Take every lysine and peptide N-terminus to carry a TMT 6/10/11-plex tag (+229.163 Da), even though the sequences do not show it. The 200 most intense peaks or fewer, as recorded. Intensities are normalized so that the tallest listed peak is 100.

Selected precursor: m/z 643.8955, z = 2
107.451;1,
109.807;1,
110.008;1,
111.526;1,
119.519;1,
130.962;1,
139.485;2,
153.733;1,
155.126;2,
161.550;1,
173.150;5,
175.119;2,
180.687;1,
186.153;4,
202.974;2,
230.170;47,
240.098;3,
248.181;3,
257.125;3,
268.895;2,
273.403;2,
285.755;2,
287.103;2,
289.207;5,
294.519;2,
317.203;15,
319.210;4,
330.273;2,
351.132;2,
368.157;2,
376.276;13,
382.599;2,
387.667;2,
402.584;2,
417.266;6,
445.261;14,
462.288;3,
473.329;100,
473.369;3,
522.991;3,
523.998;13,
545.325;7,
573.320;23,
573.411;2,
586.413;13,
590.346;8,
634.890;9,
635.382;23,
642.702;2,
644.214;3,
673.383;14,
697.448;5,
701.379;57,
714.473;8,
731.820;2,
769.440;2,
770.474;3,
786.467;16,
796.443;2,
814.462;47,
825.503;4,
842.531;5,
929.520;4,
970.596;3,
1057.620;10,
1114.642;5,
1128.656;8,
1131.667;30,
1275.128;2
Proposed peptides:
1. SQQQLPK (confidence 99%)
Chemical formula: C51[13C]8H101N13[15N]2O16 | Calculated mass: 1285.7760 Da | Matched intensity: 73% | Backbone bonds with an ion: 6 of 6 | Measured neutral mass: 1285.776 Da
Annotated peaks: cleaved tag = 230.170, internal QQ = 257.125, a1 = 289.207, b1 = 317.203, y1 = 376.276, a2 = 417.266, b2 = 445.261, y2 = 473.329, a3 = 545.325, b3 = 573.320, y3 = 586.413, prec-H2O 2+ = 634.890, prec-NH3 2+ = 635.382, a4 = 673.383, y4-NH3 = 697.448, b4 = 701.379, y4 = 714.473, a5 = 786.467, b5 = 814.462, y5-NH3 = 825.503, y5 = 842.531, y6 = 970.596

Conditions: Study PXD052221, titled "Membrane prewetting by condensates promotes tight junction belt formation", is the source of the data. Organism(s): Canis lupus familiaris. Recorded for this sample: strain: MDCK-II. The proteins were cleaved with trypsin. Acquisition instrument: Orbitrap Fusion Lumos.